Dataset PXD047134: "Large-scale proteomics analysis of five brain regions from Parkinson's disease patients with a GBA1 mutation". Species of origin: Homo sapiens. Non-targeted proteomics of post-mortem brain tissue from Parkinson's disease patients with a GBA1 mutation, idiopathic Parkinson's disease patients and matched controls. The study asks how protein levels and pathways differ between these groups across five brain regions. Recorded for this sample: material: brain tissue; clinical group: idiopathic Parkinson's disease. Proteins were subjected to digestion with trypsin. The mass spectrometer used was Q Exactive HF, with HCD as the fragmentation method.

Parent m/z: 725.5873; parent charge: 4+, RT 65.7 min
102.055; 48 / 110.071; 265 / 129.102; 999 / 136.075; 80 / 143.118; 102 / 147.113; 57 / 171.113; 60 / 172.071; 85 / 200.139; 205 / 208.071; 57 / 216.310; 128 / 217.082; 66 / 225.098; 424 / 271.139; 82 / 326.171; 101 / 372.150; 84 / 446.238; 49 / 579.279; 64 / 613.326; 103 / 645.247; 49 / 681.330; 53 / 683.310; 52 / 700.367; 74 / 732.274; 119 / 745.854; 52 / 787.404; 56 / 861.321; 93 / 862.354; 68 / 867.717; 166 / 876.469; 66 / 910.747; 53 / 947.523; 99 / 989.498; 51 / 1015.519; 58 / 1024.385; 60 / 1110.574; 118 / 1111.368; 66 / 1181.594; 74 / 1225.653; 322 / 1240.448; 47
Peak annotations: y3 = 372.150; y6 = 645.247; y7 = 732.274; y8 = 861.321; y9 = 1024.385; y11 = 1240.448; y23^3 = 867.717; b2 = 171.113; y2-H2O = 217.082; a2 = 143.118; int. PDL = 326.171; immonium E = 102.055; immonium H = 110.071; immonium Y = 136.075
Candidate: VAKPDLVHQEAVDKEESYESSGEHES (confidence 90%)
Modified residues: none; Calculated monoisotopic mass: 2898.3155 Da; Error: +1.6 ppm; Backbone bonds with an ion: 8 of 25; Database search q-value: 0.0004; Protein: Microtubule-associated protein 2 (MAP2, P11137); Measured neutral mass: 2898.320 Da; Cleavage: one end was not made by the enzyme; Order not shown by the fragments: V1-A2, P4-E15, E16-S17, S21-E23, H24-S26